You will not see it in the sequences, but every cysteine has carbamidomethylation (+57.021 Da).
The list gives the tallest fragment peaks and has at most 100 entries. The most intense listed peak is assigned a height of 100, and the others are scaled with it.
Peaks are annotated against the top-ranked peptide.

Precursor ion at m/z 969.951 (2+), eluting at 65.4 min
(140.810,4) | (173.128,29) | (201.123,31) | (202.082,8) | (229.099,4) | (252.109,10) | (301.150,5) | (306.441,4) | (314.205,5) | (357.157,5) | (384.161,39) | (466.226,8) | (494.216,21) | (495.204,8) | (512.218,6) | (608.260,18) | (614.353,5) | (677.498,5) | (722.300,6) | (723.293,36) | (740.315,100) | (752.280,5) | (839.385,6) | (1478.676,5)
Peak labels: 173.128 = a2, 201.123 = b2, 202.082 = internal-SN, 229.099 = internal-PM, 252.109 = internal-HN, 301.150 = internal-SNV, 314.205 = b3, 357.157 = internal-PMQ, 384.161 = y3, 494.216 = internal-PMQH, 495.204 = y4-NH3, 512.218 = y4, 608.260 = internal-PMQHN, 614.353 = b6, 723.293 = y6-NH3, 740.315 = y6, 839.385 = y7
Proposed peptides:
1) SLLSNVEGDNAVPMQHNN (90%)
PTMs: none
Bonds covered: 7 of 17
Source protein: Carbonic anhydrase 1 (CA1, P00915)
Residues: 229-246
Residues the ladder does not order: S1-L2, S4-V6, E7-A11, P13-M14, H16-N18

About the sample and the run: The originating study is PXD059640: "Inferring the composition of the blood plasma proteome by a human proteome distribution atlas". Species: Homo sapiens. Enzyme used for proteolysis: trypsin. Instrument: Q Exactive; fragmentation: HCD.